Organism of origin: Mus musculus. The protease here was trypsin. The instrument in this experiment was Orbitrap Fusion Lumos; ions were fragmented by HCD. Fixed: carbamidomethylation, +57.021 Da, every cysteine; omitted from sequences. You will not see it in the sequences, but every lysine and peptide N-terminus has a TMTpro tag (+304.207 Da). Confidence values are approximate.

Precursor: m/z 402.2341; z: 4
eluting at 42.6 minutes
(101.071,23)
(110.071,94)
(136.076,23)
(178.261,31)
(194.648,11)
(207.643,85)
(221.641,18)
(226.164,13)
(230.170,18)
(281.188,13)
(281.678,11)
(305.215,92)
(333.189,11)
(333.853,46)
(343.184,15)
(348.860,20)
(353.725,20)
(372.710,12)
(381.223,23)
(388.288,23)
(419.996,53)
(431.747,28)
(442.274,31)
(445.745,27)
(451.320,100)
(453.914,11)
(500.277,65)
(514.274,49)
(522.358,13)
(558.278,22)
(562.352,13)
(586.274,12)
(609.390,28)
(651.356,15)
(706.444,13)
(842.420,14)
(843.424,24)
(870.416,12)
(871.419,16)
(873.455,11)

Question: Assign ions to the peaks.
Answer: 451.320 -> y1; 110.071 -> immonium H; 305.215 -> whole tag; 514.274 -> b5^2+; 442.274 -> b1; 445.745 -> b4^2+; 136.076 -> immonium Y; 101.071 -> immonium Q; 381.223 -> b3^2+; 221.641 -> b1^2+; 343.184 -> b5^3+; 226.164 -> y1^2+; 562.352 -> y2-NH3; 586.274 -> internal YREH; 372.710 -> b3-NH3^2+; 873.455 -> b4-NH3; 281.678 -> y2-NH3^2+

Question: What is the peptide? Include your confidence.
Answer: HYREHQK, probability 0.99

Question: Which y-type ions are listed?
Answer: y1.

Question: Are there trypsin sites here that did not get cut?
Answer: Cleavage did not occur after R3; the total is 1.